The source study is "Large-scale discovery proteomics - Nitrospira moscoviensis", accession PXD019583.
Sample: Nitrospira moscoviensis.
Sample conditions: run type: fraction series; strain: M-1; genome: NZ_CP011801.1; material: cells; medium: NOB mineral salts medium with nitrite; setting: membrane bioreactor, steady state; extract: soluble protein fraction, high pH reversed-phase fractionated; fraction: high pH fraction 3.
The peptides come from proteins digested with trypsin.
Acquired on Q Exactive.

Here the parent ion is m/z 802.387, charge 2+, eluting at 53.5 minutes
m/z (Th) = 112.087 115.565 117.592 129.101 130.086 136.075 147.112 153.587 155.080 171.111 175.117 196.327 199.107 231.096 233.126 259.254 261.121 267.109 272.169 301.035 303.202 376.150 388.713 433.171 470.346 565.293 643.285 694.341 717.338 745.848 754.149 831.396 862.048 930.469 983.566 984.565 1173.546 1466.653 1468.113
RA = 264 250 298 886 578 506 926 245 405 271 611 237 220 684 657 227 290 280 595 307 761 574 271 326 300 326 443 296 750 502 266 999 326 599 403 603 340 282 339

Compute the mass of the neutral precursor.
Neutral mass: 1602.759 Da; formula: (m/z − 1.00728) × 2.

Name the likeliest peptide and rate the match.
- IGPYDQVHEFDGVK - 0.99

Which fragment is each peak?
mz,ion
147.112,y1
303.202,y3
565.293,y5
694.341,y6
831.396,y7
930.469,y8
1173.546,y10
717.338,y12²⁺
745.848,y13²⁺
171.111,b2
129.101,y1-H2O
130.086,y1-NH3
376.150,internal PYD
433.171,internal GPYD
136.075,Y immonium

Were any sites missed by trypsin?
Missed cleavages: none.

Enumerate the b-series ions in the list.
b2.

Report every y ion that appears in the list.
y1, y3, y5, y6, y7, y8, y10, y12 and y13.